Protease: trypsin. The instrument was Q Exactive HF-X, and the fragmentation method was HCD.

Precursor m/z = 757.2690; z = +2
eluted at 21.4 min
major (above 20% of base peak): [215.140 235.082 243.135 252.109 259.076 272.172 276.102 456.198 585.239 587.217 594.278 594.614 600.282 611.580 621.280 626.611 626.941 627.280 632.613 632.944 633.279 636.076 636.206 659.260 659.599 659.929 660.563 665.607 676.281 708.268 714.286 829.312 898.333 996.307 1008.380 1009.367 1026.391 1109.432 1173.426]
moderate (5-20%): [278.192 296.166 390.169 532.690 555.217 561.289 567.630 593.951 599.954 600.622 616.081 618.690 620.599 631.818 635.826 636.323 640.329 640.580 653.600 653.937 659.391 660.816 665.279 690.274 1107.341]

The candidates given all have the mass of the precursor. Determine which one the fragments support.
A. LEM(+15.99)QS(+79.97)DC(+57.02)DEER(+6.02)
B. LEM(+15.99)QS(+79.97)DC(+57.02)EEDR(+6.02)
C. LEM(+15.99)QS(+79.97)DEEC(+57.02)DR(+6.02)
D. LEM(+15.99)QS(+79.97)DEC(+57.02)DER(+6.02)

Option C. Matched ions (b and y): 6 for A, 7 for B, 9 for C and 7 for D.

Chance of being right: 99%
Annotated peaks: 898.333 y7-H3PO4, 587.217 y9-H3PO4^2+, 1026.391 y8-H3PO4, 714.286 y5, 585.239 y4, 243.135 b2, 829.312 y6, 456.198 y3, 215.140 a2, 996.307 y7, 1173.426 y9-H3PO4, 636.206 y9^2+, 1107.341 y8-NH3, 296.166 y2, 390.169 b3